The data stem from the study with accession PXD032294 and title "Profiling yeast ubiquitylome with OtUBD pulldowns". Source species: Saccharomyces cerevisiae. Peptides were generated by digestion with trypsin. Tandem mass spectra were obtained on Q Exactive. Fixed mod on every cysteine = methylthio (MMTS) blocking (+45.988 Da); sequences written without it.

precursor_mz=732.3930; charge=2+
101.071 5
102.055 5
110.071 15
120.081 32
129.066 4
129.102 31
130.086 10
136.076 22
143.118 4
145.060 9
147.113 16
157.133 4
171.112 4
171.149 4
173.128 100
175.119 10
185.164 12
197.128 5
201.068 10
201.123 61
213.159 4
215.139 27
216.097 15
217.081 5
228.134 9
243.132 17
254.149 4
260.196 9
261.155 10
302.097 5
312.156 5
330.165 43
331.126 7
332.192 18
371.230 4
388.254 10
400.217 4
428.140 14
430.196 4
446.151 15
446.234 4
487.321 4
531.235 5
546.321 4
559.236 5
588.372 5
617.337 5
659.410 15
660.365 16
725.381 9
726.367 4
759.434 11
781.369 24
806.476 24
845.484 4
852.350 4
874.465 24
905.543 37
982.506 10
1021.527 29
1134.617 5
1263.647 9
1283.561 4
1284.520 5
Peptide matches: {"SIELFDVNTIANK": 0.99}
Molecular formula: C65H106N16O22
Theoretical neutral mass: 1462.7668 Da
Precursor mass error: +3.2 ppm
Backbone bonds with an ion: 10 of 12
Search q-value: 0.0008
Observed mass: 1462.771 Da
Annotation: y_1 (147.11) | y_2 (261.16) | y_3 (332.19) | y_5 (546.32) | y_6 (660.37) | y_7 (759.43) | y_8 (874.47) | y_9 (1021.53) | y_10 (1134.62) | y_11 (1263.65) | b_2 (201.12) | b_3 (330.17) | y_1-H2O (129.10) | y_1-NH3 (130.09) | b_3-H2O (312.16) | a_2 (173.13) | internal TI-H2O (197.13) | internal TI (215.14) | internal IE (243.13) | internal NTIA (400.22) | Imm-E (102.06) | Imm-F (120.08)
Probably mixed in: SGADDIVFATVQLK, charge 2, m/z 732.39; its peaks: b_2 (145.06) | b_3 (216.10) | y_2 (260.20) | b_4 (331.13) | y_3 (388.25) | b_5 (446.15) | y_4 (487.32) | b_6 (559.24) | y_5 (588.37) | y_6 (659.41) | y_7 (806.48) | y_8 (905.54)